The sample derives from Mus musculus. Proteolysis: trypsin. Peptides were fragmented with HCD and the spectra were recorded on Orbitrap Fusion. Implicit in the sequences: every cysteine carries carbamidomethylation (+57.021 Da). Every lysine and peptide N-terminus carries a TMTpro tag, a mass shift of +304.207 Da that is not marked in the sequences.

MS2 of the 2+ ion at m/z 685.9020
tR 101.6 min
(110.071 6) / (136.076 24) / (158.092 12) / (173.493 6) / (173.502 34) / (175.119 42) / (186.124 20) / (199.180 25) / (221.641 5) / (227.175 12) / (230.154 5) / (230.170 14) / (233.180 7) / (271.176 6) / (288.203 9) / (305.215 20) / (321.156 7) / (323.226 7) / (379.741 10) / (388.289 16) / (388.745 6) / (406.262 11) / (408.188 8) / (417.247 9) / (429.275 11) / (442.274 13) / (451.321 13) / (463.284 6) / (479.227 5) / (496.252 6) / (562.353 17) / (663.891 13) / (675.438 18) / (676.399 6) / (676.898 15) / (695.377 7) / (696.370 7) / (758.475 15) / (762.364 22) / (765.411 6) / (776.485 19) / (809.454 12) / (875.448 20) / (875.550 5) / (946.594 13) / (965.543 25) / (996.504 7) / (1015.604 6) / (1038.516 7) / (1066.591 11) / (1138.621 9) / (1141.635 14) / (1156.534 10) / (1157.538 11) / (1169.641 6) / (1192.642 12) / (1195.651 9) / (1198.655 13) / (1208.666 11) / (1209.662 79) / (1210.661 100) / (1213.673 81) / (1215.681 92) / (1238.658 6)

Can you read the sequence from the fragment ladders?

The neutral mass calculated from the precursor m/z 685.9020 and charge 2+ is 1369.789 Da.

y-ion ladder, read starting at the C-terminus, from H2O plus a proton (19.018):
y1 175.119: +156.101 = R
y? 496.252: +321.133 = an open gap
y? 696.370: +200.118 = a gap consistent with L/I + S, or T + V
y? 809.454: +113.084 = L/I
y? 965.543: +156.089 = a gap consistent with R, or G + V
Delta mass, final y ion to intact peptide (MH+): 405.25 = T with the terminal +304.21

b ladder as read from the N-terminus, with a proton (1.007) as the base:
b1 406.262: +405.255 = T with the terminal +304.21
b2 463.284: +57.022 = G
b3 562.353: +99.069 = V
b4 675.438: +113.085 = L/I
b5 776.485: +101.047 = T
b6 875.550: +99.065 = V
b7 946.594: +71.044 = A
What is left from the last b ion to MH+ less water: 406.19 = an open gap

Joining the ladders at b 946.594 and y 175.119: 250.09 = a gap consistent with S + Y

From these steps alone: TGVLTVA{250.09}R. L = Leu or Ile.

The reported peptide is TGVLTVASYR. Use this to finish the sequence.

The gap of 250.09 is SY, calculated 250.095.
Total: 1369.789 Da calculated, 1369.789 Da from the precursor.

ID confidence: 99%
Explained peaks: 175.119: y1; 496.252: y4; 696.370: y6; 809.454: y7; 965.543: y9; 406.262: b1; 463.284: b2; 562.353: b3; 675.438: b4; 776.485: b5; 875.550: b6; 946.594: b7; 158.092: y1-NH3; 321.156: y2-NH3; 408.188: y3-NH3; 479.227: y4-NH3; 758.475: b5-H2O; 1015.604: b8-H2O; 676.898: precursor-H2O++; 136.076: imm. Y; 305.215: cleaved tag